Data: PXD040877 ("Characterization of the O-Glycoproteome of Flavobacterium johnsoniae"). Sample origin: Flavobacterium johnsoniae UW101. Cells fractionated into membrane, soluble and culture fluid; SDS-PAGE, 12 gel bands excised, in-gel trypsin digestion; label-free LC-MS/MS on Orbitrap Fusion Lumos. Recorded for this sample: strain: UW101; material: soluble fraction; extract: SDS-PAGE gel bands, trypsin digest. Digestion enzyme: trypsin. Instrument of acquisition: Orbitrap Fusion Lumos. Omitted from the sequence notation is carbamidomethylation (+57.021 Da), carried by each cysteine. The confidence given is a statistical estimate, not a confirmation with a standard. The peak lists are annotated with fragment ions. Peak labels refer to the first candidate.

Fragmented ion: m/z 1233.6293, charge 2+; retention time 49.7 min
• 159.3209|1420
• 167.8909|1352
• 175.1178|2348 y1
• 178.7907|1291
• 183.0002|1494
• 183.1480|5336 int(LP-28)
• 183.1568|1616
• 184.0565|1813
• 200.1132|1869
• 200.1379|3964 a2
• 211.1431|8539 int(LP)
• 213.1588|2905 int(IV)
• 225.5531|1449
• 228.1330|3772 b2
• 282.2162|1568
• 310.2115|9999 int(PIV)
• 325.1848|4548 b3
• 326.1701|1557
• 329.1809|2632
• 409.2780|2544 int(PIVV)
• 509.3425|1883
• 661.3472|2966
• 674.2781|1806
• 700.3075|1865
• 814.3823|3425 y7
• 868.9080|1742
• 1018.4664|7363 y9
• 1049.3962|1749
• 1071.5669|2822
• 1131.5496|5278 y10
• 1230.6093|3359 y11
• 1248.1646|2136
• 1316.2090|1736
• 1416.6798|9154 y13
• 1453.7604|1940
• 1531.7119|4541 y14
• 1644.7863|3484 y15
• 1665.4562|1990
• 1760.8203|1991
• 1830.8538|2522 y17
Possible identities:
1. NLPIVVADLDGEVLGFGSYGQFR: near certain
Calculated monoisotopic mass: 2465.2591 Da; Precursor error: -6.1 ppm; Explained intensity: 66%; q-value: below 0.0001; Protein match: GCN5-related N-acetyltransferase (Fjoh_2779, A5FG65); Residues: 52-74; Taxon: Flavobacterium johnsoniae; Neutral mass: 2465.244 Da; Stretches of unproven order: N1-L2, I4-V6, A7-D8, G11-E12, G15-F16, G17-F22